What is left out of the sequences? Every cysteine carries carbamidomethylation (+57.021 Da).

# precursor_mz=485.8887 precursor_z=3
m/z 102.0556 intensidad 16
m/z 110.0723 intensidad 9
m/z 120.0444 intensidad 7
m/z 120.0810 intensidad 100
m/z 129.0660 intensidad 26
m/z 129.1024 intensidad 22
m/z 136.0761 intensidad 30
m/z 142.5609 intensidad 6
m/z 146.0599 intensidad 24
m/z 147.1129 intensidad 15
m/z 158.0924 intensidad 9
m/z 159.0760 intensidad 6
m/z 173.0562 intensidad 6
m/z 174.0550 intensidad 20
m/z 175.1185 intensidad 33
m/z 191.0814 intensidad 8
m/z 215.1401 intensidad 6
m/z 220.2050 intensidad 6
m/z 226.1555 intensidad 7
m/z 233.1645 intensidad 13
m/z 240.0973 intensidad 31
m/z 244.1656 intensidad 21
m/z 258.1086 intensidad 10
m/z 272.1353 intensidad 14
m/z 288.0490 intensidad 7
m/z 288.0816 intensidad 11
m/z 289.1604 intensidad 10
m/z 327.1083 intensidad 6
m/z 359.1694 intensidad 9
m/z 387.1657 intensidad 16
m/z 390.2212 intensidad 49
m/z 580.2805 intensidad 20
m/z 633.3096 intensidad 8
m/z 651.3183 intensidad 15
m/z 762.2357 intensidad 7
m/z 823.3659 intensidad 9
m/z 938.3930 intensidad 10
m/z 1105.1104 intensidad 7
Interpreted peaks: {"120.08": "immonium F", "175.12": "y1+", "240.10": "b2-H2O+", "580.28": "y4+", "387.17": "b3-H2O+", "102.06": "a1+", "651.32": "y5+", "272.14": "y2-NH3+", "288.08": "int. DGD", "938.39": "y8+", "258.11": "b2+", "289.16": "y2+", "823.37": "y7+", "158.09": "y1-NH3+", "633.31": "y5-H2O+", "173.06": "int. DG"}
Potential peptides:
* EQFLDGDAW(kyn)TNR: 90%
Elemental formula: C62H90N18O23
Monoisotopic mass: 1454.6426 Da
Precursor error: +1.1 ppm
Explained intensity: 50%
Backbone bonds with an ion: 7 of 11
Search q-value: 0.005
Order not fixed by the main ion series: E1-Q2, F3-L4, G6-D7, W9-T10

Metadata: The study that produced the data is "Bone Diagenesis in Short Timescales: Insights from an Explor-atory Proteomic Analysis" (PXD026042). The sample originates from Rattus rattus. Sample details: material: limb bone; extract: acid-insoluble guanidine hydrochloride extract. Digestion of the proteins employed trypsin. Spectra were acquired on Q Exactive HF.